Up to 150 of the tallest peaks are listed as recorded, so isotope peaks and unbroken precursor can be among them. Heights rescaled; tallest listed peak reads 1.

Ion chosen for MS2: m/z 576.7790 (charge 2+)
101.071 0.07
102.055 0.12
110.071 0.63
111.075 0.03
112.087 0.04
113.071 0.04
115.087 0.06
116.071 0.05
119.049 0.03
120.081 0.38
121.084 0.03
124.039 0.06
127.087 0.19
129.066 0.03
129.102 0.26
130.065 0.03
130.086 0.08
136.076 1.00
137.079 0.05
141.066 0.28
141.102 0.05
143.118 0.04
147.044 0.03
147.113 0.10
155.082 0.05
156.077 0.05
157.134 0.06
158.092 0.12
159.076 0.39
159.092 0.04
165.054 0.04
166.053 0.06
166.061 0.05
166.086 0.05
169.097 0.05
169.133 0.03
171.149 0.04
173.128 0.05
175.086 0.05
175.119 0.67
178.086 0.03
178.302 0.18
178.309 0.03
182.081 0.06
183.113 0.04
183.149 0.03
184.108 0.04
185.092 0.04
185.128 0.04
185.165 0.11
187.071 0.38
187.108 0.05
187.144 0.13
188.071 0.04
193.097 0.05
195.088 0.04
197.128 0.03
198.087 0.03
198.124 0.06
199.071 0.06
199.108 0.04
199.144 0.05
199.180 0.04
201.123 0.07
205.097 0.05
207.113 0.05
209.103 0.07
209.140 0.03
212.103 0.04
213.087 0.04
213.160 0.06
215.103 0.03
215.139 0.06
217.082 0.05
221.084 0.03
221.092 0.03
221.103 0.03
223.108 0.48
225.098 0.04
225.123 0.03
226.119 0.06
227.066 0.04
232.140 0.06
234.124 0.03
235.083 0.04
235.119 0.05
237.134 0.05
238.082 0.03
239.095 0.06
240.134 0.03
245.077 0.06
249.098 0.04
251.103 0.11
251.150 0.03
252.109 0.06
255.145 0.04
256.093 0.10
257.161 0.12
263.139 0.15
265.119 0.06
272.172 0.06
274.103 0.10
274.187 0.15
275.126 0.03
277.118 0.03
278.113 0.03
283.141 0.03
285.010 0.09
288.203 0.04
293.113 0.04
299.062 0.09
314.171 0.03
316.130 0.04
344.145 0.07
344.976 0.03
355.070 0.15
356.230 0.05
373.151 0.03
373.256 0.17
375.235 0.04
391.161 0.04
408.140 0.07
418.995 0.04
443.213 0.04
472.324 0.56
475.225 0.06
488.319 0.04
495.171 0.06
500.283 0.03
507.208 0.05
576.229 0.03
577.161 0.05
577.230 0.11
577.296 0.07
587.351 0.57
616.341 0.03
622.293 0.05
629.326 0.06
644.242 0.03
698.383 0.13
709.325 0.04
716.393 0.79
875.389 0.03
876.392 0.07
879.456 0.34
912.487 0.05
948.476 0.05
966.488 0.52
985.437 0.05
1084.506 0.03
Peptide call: GESYEDVVVR (high)
Mods: none
Elemental formula: C49H77N13O19
Theoretical neutral mass: 1151.5459 Da
Explained intensity: 52%
Bond coverage: 8 of 9
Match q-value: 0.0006
From protein: 6-phosphofructo-2-kinase domain-containing protein (O3P69_005362, A0AAW0UBQ6)
Position in protein: 216-225
Protein's organism: Scylla paramamosain
Measured neutral mass: 1151.543 Da
Stretches of unproven order: G1-E2
Interpreted peaks:
- 136.076: imm. Y
- 716.393: y6
- 175.119: y1
- 587.351: y5
- 472.324: y4
- 966.488: y8
- 223.108: int. SY-CO
- 159.076: a2
- 187.071: b2
- 879.456: y7
- 373.256: y3
- 274.187: y2
- 698.383: y6-H2O
- 158.092: y1-NH3
- 102.055: imm. E
- 257.161: y2-NH3
- 251.103: int. SY
- 274.103: b3
- 256.093: b3-H2O
- 344.145: int. EDV
- 408.140: int. YED
- 495.171: int. SYED
- 199.071: int. ES-H2O
- 245.077: int. ED
- 265.119: int. YE-CO
- 187.108: int. DV-CO
- 356.230: y3-NH3
- 948.476: y8-H2O
- 217.082: int. ES
- 507.208: int. YEDV
- 199.144: int. VV
- 137.079: imm. Y 13C
- 171.149: int. VV-CO
- 443.213: int. EDVV
- 293.113: int. YE
- 227.066: int. ED-H2O
- 112.087: imm. R-NH3
- 215.103: int. DV
- 314.171: int. DVV

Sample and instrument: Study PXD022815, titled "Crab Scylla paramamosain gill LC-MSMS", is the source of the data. The material is from Scylla paramamosain. Label-free proteomics of mud crab gills to study responses to low (5 ppt) and high (33 ppt) salinity compared with 25 ppt control, after 6 hours and 10 days of exposure. Three individuals per group were sampled. Enzyme used for proteolysis: trypsin. Tandem mass spectra were obtained on Orbitrap Fusion Lumos by means of HCD fragmentation.